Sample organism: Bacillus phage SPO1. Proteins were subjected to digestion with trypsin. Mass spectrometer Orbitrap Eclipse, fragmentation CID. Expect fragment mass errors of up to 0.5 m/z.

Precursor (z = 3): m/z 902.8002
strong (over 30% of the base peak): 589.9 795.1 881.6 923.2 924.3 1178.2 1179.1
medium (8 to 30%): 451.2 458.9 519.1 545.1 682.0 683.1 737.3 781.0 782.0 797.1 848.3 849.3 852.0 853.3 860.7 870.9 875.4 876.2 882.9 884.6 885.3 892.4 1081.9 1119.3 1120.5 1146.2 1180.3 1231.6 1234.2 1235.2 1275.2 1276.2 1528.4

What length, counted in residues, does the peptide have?
21 residues in total.

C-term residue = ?
It is arginine (R).

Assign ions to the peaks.
545.1 y5, 781.0 y7, 852.0 y8, 1178.2 y11, 589.9 y11^2, 892.4 y16^2, 519.1 b2, 682.0 b3, 795.1 b4, 923.2 b5, 1119.3 b7, 1528.4 b10, 1081.9 b16^2, 1146.2 b17^2, 924.3 b5 13C, 1120.5 b7 13C, 1179.1 y11 13C

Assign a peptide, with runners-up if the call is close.
[+304.2071]-VDYIQPVDM[+15.9949]FPQTAHVEAVAR
Certainty: 99%

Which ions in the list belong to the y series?
y5, y7, y8, y11 and y16.

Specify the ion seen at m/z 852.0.
m/z 852.0 is labelled y8, which refers to the last 8 residues (AHVEAVAR), charge 1+.

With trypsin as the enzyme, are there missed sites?
Missed cleavages: none.